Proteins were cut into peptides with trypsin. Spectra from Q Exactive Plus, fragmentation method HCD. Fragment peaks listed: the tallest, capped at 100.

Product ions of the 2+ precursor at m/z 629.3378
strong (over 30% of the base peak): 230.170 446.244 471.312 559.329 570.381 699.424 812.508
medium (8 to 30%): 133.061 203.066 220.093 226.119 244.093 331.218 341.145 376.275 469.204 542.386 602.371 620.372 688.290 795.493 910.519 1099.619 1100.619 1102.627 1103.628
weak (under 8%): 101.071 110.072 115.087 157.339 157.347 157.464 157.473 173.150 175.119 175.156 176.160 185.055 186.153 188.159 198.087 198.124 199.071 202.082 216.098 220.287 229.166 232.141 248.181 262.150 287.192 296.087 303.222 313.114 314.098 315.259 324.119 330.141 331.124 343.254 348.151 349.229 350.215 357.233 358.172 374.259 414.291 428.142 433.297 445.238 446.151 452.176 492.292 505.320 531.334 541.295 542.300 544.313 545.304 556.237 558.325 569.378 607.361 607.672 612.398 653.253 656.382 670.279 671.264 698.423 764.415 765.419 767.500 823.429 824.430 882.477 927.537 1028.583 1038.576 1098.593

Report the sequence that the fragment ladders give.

For precursor m/z 629.3378 and charge 2+: neutral mass 1256.661 Da.

Reading from the C-terminal end, the y series starts at water plus a proton (19.018):
y1 133.061: +114.043 = N
y2 220.093: +87.032 = S
y3 348.151: +128.058 = Q
y ion 688.290: +340.139 = a stretch that the mass alone does not identify
What remains between the final y ion and the whole peptide (MH+)? 569.38 = a stretch that the mass alone does not identify

b series, reading in from the N-terminus, initial value a proton (1.007):
b1 343.254: +342.247 = L/I with the terminal +229.16
b2 414.291: +71.037 = A
b3 471.312: +57.021 = G
b4 570.381: +99.069 = V
b6 795.493: +225.112 = a gap that may be P + Q (this step gives no order)
b7 910.519: +115.026 = D
b8 1038.576: +128.057 = Q
MH+ - H2O - last b ion: 201.08 = a gap that may be N + S (this step gives no order)

What the steps support is [+229.1629]-LAGV[gap 225.112]DQSN; they leave the rest open. Leu and Ile weigh the same, so both are written L.

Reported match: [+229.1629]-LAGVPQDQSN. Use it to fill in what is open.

Gap 225.112 -> PQ (225.111)
Total: 1256.656 Da calculated, 1256.661 Da from the precursor.

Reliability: 0.99
Assignments: 101.071: imm Q, 133.061: y1, 202.082: y2-H2O, 203.066: y2-NH3, 220.093: y2, 230.170: whole tag, 315.259: a1, 330.141: y3-H2O, 331.124: y3-NH3, 341.145: int(PQD), 343.254: b1, 348.151: y3, 414.291: b2, 446.151: y4-NH3, 469.204: int(PQDQ), 471.312: b3, 542.386: a4, 556.237: int(PQDQS), 570.381: b4, 670.279: y6-H2O, 671.264: y6-NH3, 688.290: y6, 767.500: a6, 795.493: b6, 910.519: b7, 1038.576: b8